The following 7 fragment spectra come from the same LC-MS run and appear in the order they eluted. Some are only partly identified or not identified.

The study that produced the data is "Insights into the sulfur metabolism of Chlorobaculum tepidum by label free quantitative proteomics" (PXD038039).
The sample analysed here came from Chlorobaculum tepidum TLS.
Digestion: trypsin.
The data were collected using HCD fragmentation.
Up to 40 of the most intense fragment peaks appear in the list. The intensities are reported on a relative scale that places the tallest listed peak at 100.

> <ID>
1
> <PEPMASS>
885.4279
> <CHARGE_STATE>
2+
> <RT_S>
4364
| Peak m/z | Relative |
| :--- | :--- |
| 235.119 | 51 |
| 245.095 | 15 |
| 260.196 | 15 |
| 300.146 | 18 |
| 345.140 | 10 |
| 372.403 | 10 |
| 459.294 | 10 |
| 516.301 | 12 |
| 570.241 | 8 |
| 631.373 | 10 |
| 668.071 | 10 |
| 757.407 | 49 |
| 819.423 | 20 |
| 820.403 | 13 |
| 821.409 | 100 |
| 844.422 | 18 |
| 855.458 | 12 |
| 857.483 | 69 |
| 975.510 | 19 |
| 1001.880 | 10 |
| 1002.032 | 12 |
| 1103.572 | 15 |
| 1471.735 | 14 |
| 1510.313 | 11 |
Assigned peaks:
y2 +LK 260.196
y5 +GAA 459.294
y7 +AT 631.373
y11 975.510
y12 +Q 1103.572
b2 +HP 235.119
b11++ 570.241
y16-CH4SO 1471.735
internal ASAD 345.140
Proposed peptide: HPM(ox)DAVQASADATGAALK
Conf.: 90%
Formula: C73H120N22O27S | Measured neutral mass: 1768.841 Da

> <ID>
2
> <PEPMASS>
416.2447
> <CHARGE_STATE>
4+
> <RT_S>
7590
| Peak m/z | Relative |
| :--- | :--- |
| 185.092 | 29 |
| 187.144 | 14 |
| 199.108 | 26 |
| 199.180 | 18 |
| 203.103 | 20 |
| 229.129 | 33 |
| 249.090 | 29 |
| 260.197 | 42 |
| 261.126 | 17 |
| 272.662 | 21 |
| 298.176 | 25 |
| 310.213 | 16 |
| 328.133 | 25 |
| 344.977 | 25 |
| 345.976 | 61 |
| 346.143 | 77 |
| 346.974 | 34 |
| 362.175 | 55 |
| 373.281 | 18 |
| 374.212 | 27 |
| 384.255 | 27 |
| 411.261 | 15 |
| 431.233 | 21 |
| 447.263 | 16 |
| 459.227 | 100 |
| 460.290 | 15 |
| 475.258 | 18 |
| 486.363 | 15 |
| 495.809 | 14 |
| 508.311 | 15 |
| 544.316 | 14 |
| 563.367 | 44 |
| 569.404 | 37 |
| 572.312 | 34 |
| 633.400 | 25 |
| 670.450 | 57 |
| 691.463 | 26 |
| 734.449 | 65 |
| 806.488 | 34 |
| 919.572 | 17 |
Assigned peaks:
y4 563.367
y5 +K 691.463
y6 +D 806.488
y7 +L 919.572
y7++ 460.290
y8++ +A 495.809
b3-H2O 298.176
a2 187.144
Proposed peptide: ITTENLALDKFLKR
Conf.: 90%
Formula: C75H128N20O22 | Measured neutral mass: 1660.950 Da

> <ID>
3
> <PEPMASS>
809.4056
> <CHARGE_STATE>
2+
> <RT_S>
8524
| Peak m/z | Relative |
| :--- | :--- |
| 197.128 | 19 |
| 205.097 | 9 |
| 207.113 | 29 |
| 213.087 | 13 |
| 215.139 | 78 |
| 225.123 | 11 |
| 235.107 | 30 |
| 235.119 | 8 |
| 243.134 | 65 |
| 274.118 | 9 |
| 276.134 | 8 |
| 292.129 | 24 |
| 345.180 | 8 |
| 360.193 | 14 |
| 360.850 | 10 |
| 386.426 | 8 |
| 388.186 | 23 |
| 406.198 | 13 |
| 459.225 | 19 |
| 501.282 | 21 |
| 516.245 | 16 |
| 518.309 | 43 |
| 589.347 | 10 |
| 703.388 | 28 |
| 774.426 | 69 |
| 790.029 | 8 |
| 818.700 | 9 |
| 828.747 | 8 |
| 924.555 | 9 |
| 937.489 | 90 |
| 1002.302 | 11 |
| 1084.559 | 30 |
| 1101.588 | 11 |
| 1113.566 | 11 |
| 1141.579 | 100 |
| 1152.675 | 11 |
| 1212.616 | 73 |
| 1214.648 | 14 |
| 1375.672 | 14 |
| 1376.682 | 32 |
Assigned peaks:
y4 518.309
y5 +A 589.347
y6 +N 703.388
y7 +A 774.426
y8 +Y 937.489
y9 +F 1084.559
y10 +G 1141.579
y11 +A 1212.616
y12 +Y 1375.672
b2 +EL 243.134
b3 +Y 406.198
y4-NH3 501.282
b2-H2O 225.123
b3-H2O 388.186
b4-H2O 459.225
b5-H2O 516.245
a2 215.139
internal GF 205.097
internal YA-CO 207.113
internal YA 235.107
internal AGF 276.134
internal YAG 292.129
Proposed peptide: ELYAGFYANAPFVR
Conf.: 99%
Formula: C78H108N18O20 | Measured neutral mass: 1616.797 Da

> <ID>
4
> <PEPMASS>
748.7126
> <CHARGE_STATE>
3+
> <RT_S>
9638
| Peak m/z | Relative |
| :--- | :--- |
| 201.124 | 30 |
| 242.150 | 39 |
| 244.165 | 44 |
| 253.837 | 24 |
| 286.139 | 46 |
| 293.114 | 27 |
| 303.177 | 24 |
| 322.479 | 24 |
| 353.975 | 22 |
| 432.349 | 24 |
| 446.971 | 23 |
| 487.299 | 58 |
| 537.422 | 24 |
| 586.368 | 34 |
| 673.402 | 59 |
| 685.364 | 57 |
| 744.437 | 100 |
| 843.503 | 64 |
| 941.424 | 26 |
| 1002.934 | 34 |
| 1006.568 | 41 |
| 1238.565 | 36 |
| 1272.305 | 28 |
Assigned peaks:
y3 +GAR 303.177
y5 +AL 487.299
y6 +V 586.368
y7 +S 673.402
y8 +A 744.437
y9 +V 843.503
y10 +Y 1006.568
b3 +DLG 286.139
b12 1238.565
a2 201.124
internal ALG 242.150
Proposed peptide: DLGLISM(ox)SYGNAYVASVALGAR
Conf.: 90%
Formula: C98H158N26O32S | Measured neutral mass: 2243.116 Da

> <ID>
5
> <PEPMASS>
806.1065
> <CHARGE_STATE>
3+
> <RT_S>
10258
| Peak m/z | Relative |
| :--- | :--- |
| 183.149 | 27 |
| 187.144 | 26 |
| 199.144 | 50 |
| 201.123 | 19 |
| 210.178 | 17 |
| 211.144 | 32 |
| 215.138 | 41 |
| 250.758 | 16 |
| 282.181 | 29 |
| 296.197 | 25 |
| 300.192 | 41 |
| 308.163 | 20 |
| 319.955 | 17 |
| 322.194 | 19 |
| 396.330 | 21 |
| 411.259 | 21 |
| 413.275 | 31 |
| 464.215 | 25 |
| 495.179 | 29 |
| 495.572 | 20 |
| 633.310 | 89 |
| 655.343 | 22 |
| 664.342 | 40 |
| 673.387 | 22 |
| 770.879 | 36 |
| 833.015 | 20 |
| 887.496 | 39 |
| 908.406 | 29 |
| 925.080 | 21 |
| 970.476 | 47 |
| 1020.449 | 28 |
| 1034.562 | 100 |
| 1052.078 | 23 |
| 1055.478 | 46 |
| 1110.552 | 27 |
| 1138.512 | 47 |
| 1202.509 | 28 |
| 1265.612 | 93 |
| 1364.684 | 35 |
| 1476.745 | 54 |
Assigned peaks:
y6 673.387
y11 1265.612
y11++ 633.310
y12 +V 1364.684
b2 +SL 201.123
Proposed peptide: SLNPLTILTVVPNDHEAELNVK
Conf.: 60%
Measured neutral mass: 2415.298 Da

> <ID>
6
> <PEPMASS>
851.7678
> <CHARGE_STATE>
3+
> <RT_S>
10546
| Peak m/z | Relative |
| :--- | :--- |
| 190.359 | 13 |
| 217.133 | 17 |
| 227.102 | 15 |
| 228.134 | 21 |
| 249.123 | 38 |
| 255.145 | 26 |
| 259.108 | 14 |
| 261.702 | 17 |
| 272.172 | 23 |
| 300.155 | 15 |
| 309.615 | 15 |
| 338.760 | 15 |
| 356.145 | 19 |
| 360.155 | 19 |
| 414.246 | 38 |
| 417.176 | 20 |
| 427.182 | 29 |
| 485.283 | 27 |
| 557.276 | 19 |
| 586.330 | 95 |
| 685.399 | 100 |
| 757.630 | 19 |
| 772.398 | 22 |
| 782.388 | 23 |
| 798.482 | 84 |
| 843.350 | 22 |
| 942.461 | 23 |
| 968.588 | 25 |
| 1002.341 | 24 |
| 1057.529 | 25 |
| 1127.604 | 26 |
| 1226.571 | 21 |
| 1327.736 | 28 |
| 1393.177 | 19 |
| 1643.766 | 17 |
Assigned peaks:
y2 +PR 272.172
y4 +AA 414.246
y5 +A 485.283
y6 +T 586.330
y7 +V 685.399
y8 +I 798.482
y10 +GI 968.588
y13 +PFD 1327.736
b12 1226.571
y2-NH3 255.145
b8-H2O 782.388
internal PE 227.102
internal PEE 356.145
internal PFD 360.155
internal PFDG 417.176
internal PEEA 427.182
Proposed peptide: LGDGTLGWPEEAPFDGIIVTAAAPR
Conf.: 90%
Formula: C116H177N29O36 | Measured neutral mass: 2552.282 Da

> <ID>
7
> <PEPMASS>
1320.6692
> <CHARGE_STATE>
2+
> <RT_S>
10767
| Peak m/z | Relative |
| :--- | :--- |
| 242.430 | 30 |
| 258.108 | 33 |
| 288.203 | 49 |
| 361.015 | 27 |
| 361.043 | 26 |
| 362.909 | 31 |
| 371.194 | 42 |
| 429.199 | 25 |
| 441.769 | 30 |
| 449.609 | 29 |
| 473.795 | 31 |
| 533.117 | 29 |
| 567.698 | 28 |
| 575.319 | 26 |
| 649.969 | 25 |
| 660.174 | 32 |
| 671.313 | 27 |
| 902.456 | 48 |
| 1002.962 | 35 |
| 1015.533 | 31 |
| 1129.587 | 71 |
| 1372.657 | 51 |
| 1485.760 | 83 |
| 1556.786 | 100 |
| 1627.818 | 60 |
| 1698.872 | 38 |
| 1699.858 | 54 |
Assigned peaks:
y2 +IR 288.203
y8 902.456
y9 +I 1015.533
y10 +N 1129.587
y12 +QD 1372.657
y13 +I 1485.760
y14 +A 1556.786
y15 +A 1627.818
y16 +A 1698.872
b3 +AGE 258.108
b4 +I 371.194
internal DELA 429.199
Proposed peptide: AGEIITDELAAAIQDNIGVEEAEIR
Conf.: 90%
Formula: C112H186N30O43 | Measured neutral mass: 2639.324 Da